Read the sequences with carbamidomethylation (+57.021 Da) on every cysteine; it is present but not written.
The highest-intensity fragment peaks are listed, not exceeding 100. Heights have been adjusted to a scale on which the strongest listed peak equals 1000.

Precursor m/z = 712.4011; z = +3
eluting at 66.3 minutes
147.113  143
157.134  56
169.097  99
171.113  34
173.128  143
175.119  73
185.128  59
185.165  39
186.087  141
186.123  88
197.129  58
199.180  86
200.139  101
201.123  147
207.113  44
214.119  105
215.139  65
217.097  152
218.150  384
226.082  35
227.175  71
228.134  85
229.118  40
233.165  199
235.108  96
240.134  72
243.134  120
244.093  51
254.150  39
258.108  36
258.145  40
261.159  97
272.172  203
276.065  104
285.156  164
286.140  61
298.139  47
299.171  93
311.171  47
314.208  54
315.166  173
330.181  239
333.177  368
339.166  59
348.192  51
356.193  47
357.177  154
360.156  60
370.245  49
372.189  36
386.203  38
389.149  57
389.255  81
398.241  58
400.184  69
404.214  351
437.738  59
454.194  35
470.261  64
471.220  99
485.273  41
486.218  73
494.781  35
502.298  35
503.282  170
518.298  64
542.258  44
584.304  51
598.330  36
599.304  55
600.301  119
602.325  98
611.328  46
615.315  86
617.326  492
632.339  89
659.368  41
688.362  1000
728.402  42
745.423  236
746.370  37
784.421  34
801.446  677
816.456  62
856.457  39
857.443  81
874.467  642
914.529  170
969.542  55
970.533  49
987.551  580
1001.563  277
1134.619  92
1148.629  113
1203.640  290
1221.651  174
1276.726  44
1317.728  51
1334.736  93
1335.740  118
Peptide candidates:
- KFIENLEIFSLLANVADAK | 0.99
Formula: C99H159N23O29
Theoretical neutral mass: 2134.1674 Da
Precursor mass error: +6.6 ppm
Cleavages seen: 16 of 18
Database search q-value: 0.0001
Protein: O-acetylhomoserine/O-acetylserine sulfhydrylase (Cthe_1842, A3DGI4)
Protein's organism: Acetivibrio thermocellus
Order not fixed by the main ion series: K1-I3
Interpreted peaks: y1 147.113 | int. LA-CO 157.134 | int. VA 171.113 | int. LA 185.128 | int. AN 186.087 | b3-H2O^2 186.123 | int. LL-CO 199.180 | y2-H2O 200.139 | y2-NH3 201.123 | int. FS-CO 207.113 | int. NV 214.119 | int. IE-CO 215.139 | int. FS-H2O 217.097 | y2 218.150 | int. EN-H2O 226.082 | int. LL 227.175 | int. NL 228.134 | int. FI-CO 233.165 | int. FS 235.108 | int. IE 243.134 | int. EN 244.093 | int. ADA 258.108 | int. FI 261.159 | int. ANV 285.156 | int. VAD 286.140 | int. LAN 299.171 | int. SLL 314.208 | y3-H2O 315.166 | int. IFS-H2O 330.181 | y3 333.177 | int. IEN-H2O 339.166 | int. IFS 348.192 | int. ANVA 356.193 | int. IEN 357.177 | y4-H2O 386.203 | b3 389.255 | int. LANV 398.241 | int. NVAD 400.184 | y4 404.214 | b7^2 437.738 | int. IENL 470.261 | y5-H2O 485.273 | int. ENLE 486.218 | y5 503.282 | b4 518.298 | y6-NH3 600.301 | b10-H2O^2 602.325 | b10^2 611.328 | b5-NH3 615.315 | y6 617.326 | b5 632.339 | y7 688.362 | b6-NH3 728.402 | b6 745.423 | y8-NH3 784.421 | y8 801.446 | b7-H2O 856.457 | b7-NH3 857.443 | b7 874.467 | y9 914.529 | b8-H2O 969.542 | b8-NH3 970.533 | b8 987.551 | y10 1001.563 | b9 1134.619 | y11 1148.629 | b10-H2O 1203.640 | b10 1221.651 | b11 1334.736 | b11 M+1 1335.740

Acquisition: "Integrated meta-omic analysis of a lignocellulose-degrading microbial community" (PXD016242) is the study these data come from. The sample: organism: SEM1b microbial consortium (Ruminiclostridium thermocellum, Coprothermobacter proteolyticus, Methanothermobacter thermautotrophicus and others); material: cells from culture; medium: spruce cellulose medium; time: 23 h. For digestion, trypsin was used. Peptides were fragmented with HCD and the spectra were recorded on Q Exactive.